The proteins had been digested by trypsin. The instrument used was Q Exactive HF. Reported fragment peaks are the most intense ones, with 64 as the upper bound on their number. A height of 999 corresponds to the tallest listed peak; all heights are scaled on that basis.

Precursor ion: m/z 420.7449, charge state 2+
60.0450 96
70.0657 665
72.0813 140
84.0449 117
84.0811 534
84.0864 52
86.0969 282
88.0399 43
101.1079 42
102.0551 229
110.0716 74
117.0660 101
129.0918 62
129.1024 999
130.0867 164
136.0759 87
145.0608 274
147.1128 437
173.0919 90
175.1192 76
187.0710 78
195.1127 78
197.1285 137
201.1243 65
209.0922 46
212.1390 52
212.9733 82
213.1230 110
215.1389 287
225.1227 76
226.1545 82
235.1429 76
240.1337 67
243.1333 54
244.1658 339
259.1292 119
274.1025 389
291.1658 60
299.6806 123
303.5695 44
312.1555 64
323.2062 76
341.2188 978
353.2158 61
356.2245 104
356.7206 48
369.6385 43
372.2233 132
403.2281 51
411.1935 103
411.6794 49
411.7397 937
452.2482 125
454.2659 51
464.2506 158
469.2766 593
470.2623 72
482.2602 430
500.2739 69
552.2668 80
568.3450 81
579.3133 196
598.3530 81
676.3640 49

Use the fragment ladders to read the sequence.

In neutral form, the 2+ precursor at m/z 420.7449 has a mass of 839.475 Da.

The y ladder begins at 19.018 (water plus a proton) and is read from the C-terminus:
y1 147.1128: +128.0950 = K
y2 244.1658: +97.0530 = P
y3 341.2188: +97.0530 = P
y4 470.2623: +129.0435 = E
y5 598.3530: +128.0907 = K
Final y -> MH+: 242.13 = a gap, perhaps E + L/I, or K + N

b-ion ladder, read starting at the N-terminus, from a single proton (1.007):
b2 243.1333: +242.1260 = a gap, perhaps E + L/I, or K + N
b4 500.2739: +257.1406 = a gap, perhaps E + K, or R + T
Interval from the last b ion to the full peptide (MH+ less H2O): 322.20 = a gap that this step does not resolve

Together the steps give [242.1260 Da]KEPPK, with each open stretch written as its mass.

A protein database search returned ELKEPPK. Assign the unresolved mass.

242.1260 Da is EL, whose residues add up to 242.127.
The whole peptide comes to 839.475 Da, against 839.475 measured.

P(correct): 0.99
Assignments: 70.07 is imm(P), 84.04 is imm(E-H2O), 84.08 is imm(K-NH3), 86.10 is imm(L/I), 101.11 is imm(K), 102.06 is a1, 129.10 is y1-H2O, 130.09 is y1-NH3, 147.11 is y1, 195.11 is int. PP, 215.14 is a2, 225.12 is b2-H2O, 226.15 is y2-H2O, 243.13 is b2, 244.17 is y2, 291.17 is y5-NH3 2+, 299.68 is y5 2+, 323.21 is y3-H2O, 341.22 is y3, 353.22 is b3-H2O, 356.22 is y6 2+, 411.74 is p-H2O 2+, 452.25 is y4-H2O, 470.26 is y4, 482.26 is b4-H2O, 500.27 is b4, 579.31 is b5-H2O, 598.35 is y5, 676.36 is b6-H2O